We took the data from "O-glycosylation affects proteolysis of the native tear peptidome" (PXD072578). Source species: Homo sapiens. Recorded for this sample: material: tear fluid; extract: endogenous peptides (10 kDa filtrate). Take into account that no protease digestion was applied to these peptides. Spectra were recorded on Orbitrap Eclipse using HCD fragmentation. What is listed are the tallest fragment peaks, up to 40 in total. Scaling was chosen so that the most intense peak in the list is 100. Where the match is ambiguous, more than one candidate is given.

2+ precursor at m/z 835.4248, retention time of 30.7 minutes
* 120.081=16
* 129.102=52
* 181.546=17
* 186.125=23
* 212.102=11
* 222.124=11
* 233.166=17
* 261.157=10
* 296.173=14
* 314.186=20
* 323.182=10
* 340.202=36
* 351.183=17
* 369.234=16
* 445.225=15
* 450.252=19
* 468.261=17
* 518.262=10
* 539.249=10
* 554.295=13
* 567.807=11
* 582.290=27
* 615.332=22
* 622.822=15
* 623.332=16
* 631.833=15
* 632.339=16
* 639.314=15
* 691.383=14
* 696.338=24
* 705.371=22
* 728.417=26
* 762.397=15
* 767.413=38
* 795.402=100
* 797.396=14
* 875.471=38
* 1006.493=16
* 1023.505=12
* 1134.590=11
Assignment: AGKGMHGGVPGGKQFIE
Probability correct: 99%
Mods: none
Elemental formula: C73H116N22O21S
Precursor mass error: -3.3 ppm
Species: Homo sapiens
Neutral mass: 1668.835 Da
Order taken from the database: A1-G4, P10-G12, I16-E17
Ion assignments:
* 120.081 = immonium F
* 186.125 = int GK
* 296.173 = b4-H2O
* 314.186 = b4
* 340.202 = int PGGK
* 351.183 = int HGGV
* 445.225 = b5
* 468.261 = int PGGKQ
* 518.262 = y4-H2O
* 554.295 = a6
* 567.807 = b13^2+
* 582.290 = b6
* 615.332 = int PGGKQF
* 622.822 = b14-H2O^2+
* 631.833 = b14^2+
* 632.339 = b14^2+ isotope
* 639.314 = b7
* 696.338 = b8
* 705.371 = b15^2+
* 762.397 = y15-H2O^2+
* 767.413 = a9
* 795.402 = b9
* 875.471 = y8
* 1006.493 = b12
* 1134.590 = b13